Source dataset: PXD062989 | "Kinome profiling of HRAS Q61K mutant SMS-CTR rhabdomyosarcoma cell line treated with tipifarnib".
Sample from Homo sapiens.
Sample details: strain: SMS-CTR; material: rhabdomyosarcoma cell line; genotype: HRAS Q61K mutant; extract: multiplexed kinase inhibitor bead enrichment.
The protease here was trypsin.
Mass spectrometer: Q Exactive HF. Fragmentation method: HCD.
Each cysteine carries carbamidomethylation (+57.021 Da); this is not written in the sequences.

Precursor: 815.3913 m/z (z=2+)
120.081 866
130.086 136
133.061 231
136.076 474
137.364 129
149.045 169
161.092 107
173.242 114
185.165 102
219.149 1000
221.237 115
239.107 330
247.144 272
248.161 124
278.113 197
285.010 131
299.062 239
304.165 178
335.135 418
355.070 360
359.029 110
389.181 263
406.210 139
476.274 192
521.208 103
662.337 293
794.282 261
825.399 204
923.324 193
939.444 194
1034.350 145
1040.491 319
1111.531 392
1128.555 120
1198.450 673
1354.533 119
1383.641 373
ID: FVGSQATNYGEDLTK
How sure: 99%
Modified residues: none
Theoretical neutral mass: 1628.7682 Da
Precursor error: -0.1 ppm
Matched intensity: 58%
Protein: Reticulocalbin-1 (RCN1, Q15293)
Protein's organism: Homo sapiens
Neutral mass: 1628.768 Da
Assignments: F immonium (120.081) | y1-NH3 (130.086) | Y immonium (136.076) | a2 (219.149) | b2 (247.144) | y2 (248.161) | NY internal (278.113) | b3 (304.165) | NYG internal (335.135) | y4 (476.274) | y6 (662.337) | y7 (825.399) | y8 (939.444) | y9 (1040.491) | y10 (1111.531) | y13 (1383.641)